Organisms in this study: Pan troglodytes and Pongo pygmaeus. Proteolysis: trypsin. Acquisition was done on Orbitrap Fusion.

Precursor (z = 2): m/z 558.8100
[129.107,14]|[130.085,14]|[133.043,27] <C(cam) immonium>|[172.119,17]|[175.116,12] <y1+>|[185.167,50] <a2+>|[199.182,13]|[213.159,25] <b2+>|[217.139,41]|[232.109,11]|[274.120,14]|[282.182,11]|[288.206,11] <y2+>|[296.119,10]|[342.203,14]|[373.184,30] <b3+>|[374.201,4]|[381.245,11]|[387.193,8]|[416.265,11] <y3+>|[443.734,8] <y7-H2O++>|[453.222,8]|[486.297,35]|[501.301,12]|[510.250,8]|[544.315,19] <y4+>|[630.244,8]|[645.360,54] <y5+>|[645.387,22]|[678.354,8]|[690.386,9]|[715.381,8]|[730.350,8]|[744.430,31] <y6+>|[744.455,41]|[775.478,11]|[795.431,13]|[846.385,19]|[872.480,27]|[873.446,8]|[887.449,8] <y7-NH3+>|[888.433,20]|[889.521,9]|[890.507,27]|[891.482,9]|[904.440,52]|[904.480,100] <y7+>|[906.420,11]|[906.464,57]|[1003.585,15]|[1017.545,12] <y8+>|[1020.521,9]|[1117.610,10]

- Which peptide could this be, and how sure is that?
  VLC(+57.02)VTQQLR (almost certain)

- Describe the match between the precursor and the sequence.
  Theoretical m/z = 558.8133, thus error = -6.0 ppm.

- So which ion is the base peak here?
  The annotation at m/z 904.480 is y7+, which stands for the last 7 residues (CVTQQLR), charge 1+.